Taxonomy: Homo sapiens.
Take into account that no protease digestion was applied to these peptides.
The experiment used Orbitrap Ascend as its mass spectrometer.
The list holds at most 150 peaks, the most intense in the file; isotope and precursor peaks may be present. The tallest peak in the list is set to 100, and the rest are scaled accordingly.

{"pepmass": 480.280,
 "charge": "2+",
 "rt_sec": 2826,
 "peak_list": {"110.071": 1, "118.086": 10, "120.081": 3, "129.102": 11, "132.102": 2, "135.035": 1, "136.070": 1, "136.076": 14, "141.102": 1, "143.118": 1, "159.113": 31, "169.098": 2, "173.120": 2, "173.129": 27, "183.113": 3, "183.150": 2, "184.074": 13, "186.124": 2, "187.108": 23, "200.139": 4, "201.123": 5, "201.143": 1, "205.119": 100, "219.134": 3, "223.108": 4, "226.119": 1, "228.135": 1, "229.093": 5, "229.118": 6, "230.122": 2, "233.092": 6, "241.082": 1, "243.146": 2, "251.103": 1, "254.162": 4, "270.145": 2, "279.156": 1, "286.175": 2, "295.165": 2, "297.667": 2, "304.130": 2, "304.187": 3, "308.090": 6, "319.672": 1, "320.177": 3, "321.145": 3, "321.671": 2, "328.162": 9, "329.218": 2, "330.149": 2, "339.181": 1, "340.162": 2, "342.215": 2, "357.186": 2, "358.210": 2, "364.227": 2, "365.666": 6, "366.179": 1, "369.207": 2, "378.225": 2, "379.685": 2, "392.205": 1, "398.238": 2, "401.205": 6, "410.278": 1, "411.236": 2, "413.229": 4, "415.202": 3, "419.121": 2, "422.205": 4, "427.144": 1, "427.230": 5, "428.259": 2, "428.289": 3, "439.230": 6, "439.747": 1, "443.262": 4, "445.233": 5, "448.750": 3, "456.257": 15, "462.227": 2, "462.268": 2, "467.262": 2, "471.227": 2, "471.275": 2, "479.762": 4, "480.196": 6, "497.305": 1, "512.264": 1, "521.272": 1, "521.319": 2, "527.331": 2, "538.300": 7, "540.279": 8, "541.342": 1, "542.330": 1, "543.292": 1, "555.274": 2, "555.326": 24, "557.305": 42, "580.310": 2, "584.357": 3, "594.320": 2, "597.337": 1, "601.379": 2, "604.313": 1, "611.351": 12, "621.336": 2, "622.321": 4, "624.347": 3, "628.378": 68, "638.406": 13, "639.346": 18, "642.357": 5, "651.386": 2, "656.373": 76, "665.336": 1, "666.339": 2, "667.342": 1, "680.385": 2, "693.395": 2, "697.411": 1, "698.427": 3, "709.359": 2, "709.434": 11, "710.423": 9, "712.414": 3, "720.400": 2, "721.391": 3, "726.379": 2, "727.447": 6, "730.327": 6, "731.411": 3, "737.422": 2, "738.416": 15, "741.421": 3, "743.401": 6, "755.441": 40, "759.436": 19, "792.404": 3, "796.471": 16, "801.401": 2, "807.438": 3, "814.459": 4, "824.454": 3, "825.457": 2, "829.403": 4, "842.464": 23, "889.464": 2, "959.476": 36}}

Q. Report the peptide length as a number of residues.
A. It has 9 residues.

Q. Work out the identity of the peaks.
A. y2 at 205.119; b6 at 656.373; a6 at 628.378; b5 at 557.305; b7 at 755.441; a2 at 173.129; y2-H2O at 187.108; y7 at 759.436; b6-NH3 at 639.346; b7-NH3 at 738.416; int. KNNV at 456.257; y1 at 118.086; int. NNV at 328.162; b5-NH3 at 540.279; a7 at 727.447; b2 at 201.123; int. NN at 229.093; int. NNVV at 427.230; b8-NH3++ at 413.229; b4 at 443.262; y3 at 304.187; b2-H2O at 183.113; b6-NH3++ at 320.177; y7-H2O at 741.421; b7++ at 378.225; y3-H2O at 286.175; int. KNN at 357.186; b3 at 329.218; int. KN at 243.146; prec-H2O++ at 471.275; b5++ at 279.156

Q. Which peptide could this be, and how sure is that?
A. SLKNNVVSV
Estimated confidence: 99%